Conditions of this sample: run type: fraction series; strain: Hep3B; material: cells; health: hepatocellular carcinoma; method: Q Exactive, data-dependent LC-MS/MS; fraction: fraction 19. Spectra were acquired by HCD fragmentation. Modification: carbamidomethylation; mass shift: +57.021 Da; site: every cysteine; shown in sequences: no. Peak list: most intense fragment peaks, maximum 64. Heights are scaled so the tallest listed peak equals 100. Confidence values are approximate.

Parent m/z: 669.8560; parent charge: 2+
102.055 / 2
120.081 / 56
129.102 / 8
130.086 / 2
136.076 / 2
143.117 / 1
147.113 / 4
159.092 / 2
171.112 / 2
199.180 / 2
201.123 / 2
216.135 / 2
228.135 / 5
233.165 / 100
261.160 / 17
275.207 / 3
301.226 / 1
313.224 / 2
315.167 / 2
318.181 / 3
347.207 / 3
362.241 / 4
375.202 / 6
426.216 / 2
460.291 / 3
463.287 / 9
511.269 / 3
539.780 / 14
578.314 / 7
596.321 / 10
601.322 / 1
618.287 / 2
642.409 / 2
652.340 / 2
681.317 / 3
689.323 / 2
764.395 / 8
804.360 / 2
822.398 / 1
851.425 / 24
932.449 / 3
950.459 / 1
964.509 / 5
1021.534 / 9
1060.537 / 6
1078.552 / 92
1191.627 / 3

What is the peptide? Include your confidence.
FIGGLSWDTSKK
Conf.: 0.99

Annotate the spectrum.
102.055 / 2 unknown
120.081 / 56 imm F
129.102 / 8 y1-H2O
130.086 / 2 y1-NH3
136.076 / 2 unknown
143.117 / 1 int(IG-CO)
147.113 / 4 y1
159.092 / 2 imm W
171.112 / 2 int(IG)
199.180 / 2 unknown
201.123 / 2 int(LS)
216.135 / 2 int(SK)
228.135 / 5 int(IGG)
233.165 / 100 a2
261.160 / 17 b2
275.207 / 3 y2
301.226 / 1 unknown
313.224 / 2 unknown
315.167 / 2 int(GGLS)
318.181 / 3 b3
347.207 / 3 a4
362.241 / 4 y3
375.202 / 6 b4
426.216 / 2 y7²⁺
460.291 / 3 unknown
463.287 / 9 y4
511.269 / 3 y9²⁺
539.780 / 14 y10²⁺
578.314 / 7 y5
596.321 / 10 y11²⁺
601.322 / 1 unknown
618.287 / 2 unknown
642.409 / 2 unknown
652.340 / 2 unknown
681.317 / 3 unknown
689.323 / 2 unknown
764.395 / 8 y6
804.360 / 2 unknown
822.398 / 1 unknown
851.425 / 24 y7
932.449 / 3 unknown
950.459 / 1 unknown
964.509 / 5 y8
1021.534 / 9 y9
1060.537 / 6 y10-H2O
1078.552 / 92 y10
1191.627 / 3 y11

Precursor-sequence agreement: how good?
m/z (calc) = 669.8563; error = -0.4 ppm.

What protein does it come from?
Heterogeneous nuclear ribonucleoprotein D-like (HNRNPDL, O14979), residues 151 to 162.

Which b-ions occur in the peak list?
b2, b3 and b4.

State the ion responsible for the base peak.
m/z 233.165 represents a2, namely the first 2 residues (FI), charge 1+, minus CO.